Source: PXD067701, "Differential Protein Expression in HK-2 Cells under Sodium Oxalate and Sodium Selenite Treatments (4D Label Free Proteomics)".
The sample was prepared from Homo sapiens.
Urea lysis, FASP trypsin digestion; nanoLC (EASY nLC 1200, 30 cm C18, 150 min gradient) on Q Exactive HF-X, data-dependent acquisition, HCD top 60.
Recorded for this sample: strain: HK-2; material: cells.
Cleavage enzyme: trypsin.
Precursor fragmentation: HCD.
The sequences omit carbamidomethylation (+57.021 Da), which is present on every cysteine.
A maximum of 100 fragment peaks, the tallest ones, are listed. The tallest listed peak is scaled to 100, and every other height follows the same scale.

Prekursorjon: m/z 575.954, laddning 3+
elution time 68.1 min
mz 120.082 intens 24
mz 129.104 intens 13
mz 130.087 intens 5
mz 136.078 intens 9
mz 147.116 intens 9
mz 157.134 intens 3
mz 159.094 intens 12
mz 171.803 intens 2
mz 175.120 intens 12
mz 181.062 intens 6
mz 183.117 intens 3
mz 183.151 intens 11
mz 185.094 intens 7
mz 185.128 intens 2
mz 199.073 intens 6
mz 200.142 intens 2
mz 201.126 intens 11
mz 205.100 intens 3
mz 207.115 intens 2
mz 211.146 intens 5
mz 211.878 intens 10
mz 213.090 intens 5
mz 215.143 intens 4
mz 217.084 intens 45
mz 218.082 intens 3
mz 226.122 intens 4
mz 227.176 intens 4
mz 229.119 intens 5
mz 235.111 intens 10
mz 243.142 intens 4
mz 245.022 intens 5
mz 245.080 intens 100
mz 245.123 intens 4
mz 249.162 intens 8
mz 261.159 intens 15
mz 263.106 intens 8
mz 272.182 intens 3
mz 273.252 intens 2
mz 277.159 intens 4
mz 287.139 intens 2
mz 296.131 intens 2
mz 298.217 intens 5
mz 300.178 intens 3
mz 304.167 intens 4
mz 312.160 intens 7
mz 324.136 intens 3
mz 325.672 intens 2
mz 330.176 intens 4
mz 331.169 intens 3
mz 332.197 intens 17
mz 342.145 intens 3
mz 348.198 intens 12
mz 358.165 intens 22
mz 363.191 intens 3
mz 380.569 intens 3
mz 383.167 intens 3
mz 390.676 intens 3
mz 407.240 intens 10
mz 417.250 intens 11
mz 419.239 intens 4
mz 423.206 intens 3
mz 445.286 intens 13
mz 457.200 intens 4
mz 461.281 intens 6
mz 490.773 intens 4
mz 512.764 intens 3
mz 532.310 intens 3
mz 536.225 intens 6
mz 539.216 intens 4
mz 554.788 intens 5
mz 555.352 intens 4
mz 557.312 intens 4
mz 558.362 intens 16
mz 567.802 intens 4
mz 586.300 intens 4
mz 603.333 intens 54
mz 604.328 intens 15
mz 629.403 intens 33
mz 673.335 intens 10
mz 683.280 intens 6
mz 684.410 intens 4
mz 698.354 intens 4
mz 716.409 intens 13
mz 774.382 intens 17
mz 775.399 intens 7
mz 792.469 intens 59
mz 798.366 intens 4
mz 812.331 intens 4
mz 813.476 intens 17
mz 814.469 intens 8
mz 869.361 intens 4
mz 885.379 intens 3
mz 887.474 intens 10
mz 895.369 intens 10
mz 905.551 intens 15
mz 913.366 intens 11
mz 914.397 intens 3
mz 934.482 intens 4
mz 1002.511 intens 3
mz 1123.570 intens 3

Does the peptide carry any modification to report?
No, there is none to report.

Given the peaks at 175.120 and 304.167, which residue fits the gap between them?
That is a gap of 129.047, so it matches glutamate (E) (residue mass 129.043).

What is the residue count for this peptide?
Peptide length = 14 residues.

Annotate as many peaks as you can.
175.120 → y1
304.167 → y2
417.250 → y3
603.333 → y4
716.409 → y5
813.476 → y6
407.240 → y6^2
213.090 → b2
536.225 → b5
683.280 → b6
342.145 → b6^2
812.331 → b7
913.366 → b8
457.200 → b8^2
287.139 → y2-NH3
586.300 → y4-NH3
895.369 → b8-H2O
185.094 → a2
885.379 → a8
324.136 → internal-EGH
120.082 → imm. F
159.094 → imm. W

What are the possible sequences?
DPEGHFETPIWIER
Certainty: 99%

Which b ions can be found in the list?
b2, b5, b6, b7 and b8.

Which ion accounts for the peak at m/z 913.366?
The ion at m/z 913.366 is b8, corresponding to the first 8 residues (DPEGHFET), charge 1+.

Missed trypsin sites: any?
Zero.

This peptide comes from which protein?
Neutral alpha-glucosidase AB (GANAB, Q14697), residues 878 to 891.